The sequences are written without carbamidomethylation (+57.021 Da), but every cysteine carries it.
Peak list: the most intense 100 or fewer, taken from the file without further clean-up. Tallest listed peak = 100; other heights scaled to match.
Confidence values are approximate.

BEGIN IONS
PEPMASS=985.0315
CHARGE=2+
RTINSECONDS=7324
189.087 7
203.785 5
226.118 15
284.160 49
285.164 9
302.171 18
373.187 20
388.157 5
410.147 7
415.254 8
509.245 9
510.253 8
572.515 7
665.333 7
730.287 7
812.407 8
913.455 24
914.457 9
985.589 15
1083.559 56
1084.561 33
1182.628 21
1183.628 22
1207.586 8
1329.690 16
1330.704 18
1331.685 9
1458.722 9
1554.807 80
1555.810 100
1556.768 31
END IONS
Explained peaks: 509.245 [y(4)+], 665.333 [y(6)+ +GV], 812.407 [y(7)+ +F], 913.455 [y(8)+ +T], 1083.559 [y(10)+ +GL], 1182.628 [y(11)+ +V], 1329.690 [y(12)+ +F], 1554.807 [y(14)+ +PQ], 189.087 [b(2)+ +ST], 302.171 [b(3)+ +I], 415.254 [b(4)+ +L], 284.160 [b(3)-H2O+], 226.118 [internal PQ], 373.187 [internal PQF], 285.164 [b(3)-H2O+ isotope], 914.457 [y(8)+ isotope], 1084.561 [y(10)+ isotope], 1183.628 [y(11)+ isotope], 1330.704 [y(12)+ isotope], 1555.810 [y(14)+ isotope]
Proposed peptide: STILPQFVGLTFGVYNGR [very high, 99%]
Elemental formula: C92H141N23O25
Precursor mass error: +0.8 ppm
Intensity explained: 83%
Cleavages seen: 10 of 17
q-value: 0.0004
Stretches of unproven order: S1-T2, P5-Q6, G9-L10, G13-V14, Y15-R18

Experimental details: Sample details: organism: bacterioplankton community (unclassified bacteria); material: seawater, 0.2-3 µm filter fraction (free-living bacteria); setting: coastal North Sea, 1 m depth, spring phytoplankton bloom; time: sampling day 7; time of day: 9 pm (late); fraction: gel slice 19. The protease used was trypsin. Mass spectrometer Q Exactive, fragmentation HCD.